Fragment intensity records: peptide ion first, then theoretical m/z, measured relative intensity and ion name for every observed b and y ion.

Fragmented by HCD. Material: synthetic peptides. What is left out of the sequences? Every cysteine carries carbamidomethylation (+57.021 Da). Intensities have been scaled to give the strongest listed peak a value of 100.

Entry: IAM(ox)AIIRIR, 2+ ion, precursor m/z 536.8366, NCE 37
[175.119, 100] = y1
[185.128, 62] = b2
[557.388, 30] = y4
[480.295, 29] = y8++
[371.258, 27] = y6++
[741.509, 24] = y6
[332.164, 18] = b3
[670.472, 18] = y5
[288.203, 16] = y2
[403.201, 12] = b4
[444.776, 12] = y7++
[444.304, 10] = y3
[785.470, 8] = b7
[335.740, 7] = y5++
[888.545, 6] = y7
[279.198, 3] = y4++
[516.285, 3] = b5
[898.554, 3] = b8

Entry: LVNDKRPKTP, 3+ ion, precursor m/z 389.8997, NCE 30
[598.367, 100] = y5
[478.270, 95] = y8++
[527.804, 70] = y9++
[363.735, 25] = y6++
[421.248, 11] = y7++
[213.160, 9] = b2
[726.462, 6] = y6
[299.687, 4] = y5++
[841.489, 4] = y7
[217.118, 1] = y2

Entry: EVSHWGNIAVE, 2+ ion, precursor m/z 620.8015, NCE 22
[994.474, 100] = b9
[497.741, 94] = b9++
[247.129, 67] = y2
[148.060, 37] = y1
[547.275, 37] = b10++
[462.222, 31] = b8++
[923.437, 25] = b8
[1093.542, 21] = b10
[318.166, 12] = y3
[810.353, 9] = b7
[453.209, 7] = b4
[229.118, 4] = b2
[639.289, 3] = b5
[1012.485, 3] = y9
[431.250, 2] = y4
[405.680, 1] = b7++

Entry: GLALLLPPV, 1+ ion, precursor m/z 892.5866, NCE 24
[312.192, 100] = y3
[581.402, 45] = b6
[468.318, 26] = b5
[425.276, 6] = y4
[678.455, 5] = b7
[355.234, 4] = b4
[215.139, 2] = y2
[775.508, 1] = b8

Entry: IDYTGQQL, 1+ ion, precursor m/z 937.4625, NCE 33
[260.160, 100] = y2
[392.182, 71] = b3
[493.229, 65] = b4
[229.118, 54] = b2
[678.309, 46] = b6
[806.368, 28] = b7
[550.251, 25] = b5
[546.288, 22] = y5
[388.219, 13] = y3
[709.352, 12] = y6
[445.241, 11] = y4
[132.102, 10] = y1

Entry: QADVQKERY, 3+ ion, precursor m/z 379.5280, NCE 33
[595.320, 100] = y4
[467.225, 75] = y3
[723.378, 62] = y5
[338.182, 30] = y2
[469.241, 26] = y7++
[411.727, 18] = y6++
[504.759, 9] = y8++
[298.164, 6] = y4++
[182.081, 5] = y1
[822.447, 4] = y6

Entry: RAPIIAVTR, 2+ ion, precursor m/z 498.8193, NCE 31
[175.119, 100] = y1
[769.493, 75] = y7
[840.530, 75] = y8
[622.404, 25] = b6
[721.472, 25] = b7
[822.520, 25] = b8

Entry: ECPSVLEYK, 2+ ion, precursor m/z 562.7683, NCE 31
[835.456, 100] = y7
[418.232, 35] = y7++
[290.081, 22] = b2
[310.176, 20] = y2
[738.403, 17] = y6
[552.303, 16] = y4
[651.371, 10] = y5
[439.219, 8] = y3
[147.113, 5] = y1
[498.247, 4] = y8++